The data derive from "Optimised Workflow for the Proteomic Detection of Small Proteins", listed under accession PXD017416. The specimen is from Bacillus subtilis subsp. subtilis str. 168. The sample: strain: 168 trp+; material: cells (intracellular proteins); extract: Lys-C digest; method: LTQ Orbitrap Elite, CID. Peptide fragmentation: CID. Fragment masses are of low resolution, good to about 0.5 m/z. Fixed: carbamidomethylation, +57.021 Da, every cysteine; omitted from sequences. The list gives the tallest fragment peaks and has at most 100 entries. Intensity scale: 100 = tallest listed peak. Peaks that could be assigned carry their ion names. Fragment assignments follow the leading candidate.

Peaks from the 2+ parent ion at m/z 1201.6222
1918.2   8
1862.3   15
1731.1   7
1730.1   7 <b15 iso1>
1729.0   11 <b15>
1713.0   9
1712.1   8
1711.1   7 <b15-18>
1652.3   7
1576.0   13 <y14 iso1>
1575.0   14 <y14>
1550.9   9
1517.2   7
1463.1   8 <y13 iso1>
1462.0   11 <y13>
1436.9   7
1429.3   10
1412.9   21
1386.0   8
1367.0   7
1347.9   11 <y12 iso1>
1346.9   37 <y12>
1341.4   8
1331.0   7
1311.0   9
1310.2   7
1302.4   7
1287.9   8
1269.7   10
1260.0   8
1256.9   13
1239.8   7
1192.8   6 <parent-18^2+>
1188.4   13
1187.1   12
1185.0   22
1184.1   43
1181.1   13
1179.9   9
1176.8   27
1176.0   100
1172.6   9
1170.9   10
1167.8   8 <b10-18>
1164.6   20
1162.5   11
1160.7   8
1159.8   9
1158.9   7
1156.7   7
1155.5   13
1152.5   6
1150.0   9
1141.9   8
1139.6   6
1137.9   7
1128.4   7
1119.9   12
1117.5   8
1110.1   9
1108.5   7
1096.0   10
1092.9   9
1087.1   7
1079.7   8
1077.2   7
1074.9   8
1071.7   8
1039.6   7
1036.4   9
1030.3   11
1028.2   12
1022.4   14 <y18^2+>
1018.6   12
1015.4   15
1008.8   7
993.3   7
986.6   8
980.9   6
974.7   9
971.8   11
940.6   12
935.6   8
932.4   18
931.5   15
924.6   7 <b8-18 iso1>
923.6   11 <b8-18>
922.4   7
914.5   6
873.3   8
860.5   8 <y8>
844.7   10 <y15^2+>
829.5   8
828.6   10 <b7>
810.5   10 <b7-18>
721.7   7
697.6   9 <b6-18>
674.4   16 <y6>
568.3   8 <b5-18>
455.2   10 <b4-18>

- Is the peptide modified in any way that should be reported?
  Negative.

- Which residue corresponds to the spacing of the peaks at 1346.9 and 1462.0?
  The residue matching the gap of 115.1 is aspartate (D), residue mass 115.0.

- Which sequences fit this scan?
  ETEILEILDENSRADLETIAK
Confidence: very strong, 99%